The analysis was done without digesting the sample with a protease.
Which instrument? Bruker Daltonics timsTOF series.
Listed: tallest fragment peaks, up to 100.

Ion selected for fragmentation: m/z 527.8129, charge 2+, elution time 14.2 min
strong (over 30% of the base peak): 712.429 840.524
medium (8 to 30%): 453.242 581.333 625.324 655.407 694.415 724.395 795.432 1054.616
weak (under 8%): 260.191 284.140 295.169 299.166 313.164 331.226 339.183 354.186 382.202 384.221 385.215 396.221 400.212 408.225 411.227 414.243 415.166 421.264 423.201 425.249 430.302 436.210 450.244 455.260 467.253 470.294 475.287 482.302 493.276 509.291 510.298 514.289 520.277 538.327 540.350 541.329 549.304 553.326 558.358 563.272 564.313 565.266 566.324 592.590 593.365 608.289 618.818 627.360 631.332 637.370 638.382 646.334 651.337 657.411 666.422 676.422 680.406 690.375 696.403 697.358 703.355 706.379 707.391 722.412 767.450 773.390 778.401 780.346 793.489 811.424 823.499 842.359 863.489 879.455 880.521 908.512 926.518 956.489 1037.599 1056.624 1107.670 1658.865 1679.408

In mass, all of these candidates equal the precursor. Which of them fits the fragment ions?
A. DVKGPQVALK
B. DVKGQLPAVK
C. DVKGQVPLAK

Which one? A, DVKGPQVALK. How many b and y ions match? 14 for A, 6 for B and 9 for C.

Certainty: 99%
Identified fragments: 260.191 = y2, 331.226 = y3, 430.302 = y4, 558.358 = y5, 655.407 = y6, 712.429 = y7, 840.524 = y8, 470.294 = y9++, 400.212 = b4, 625.324 = b6, 313.164 = b6++, 724.395 = b7, 795.432 = b8, 908.512 = b9, 541.329 = y5-NH3, 638.382 = y6-NH3, 823.499 = y8-NH3, 382.202 = b4-H2O, 608.289 = b6-NH3, 706.379 = b7-H2O, 354.186 = b7-NH3++, 778.401 = b8-NH3, 696.403 = a7, 880.521 = a9, 1054.616 = precursor, 299.166 = int QVA, 396.221 = int PQVA, 411.227 = int KGPQ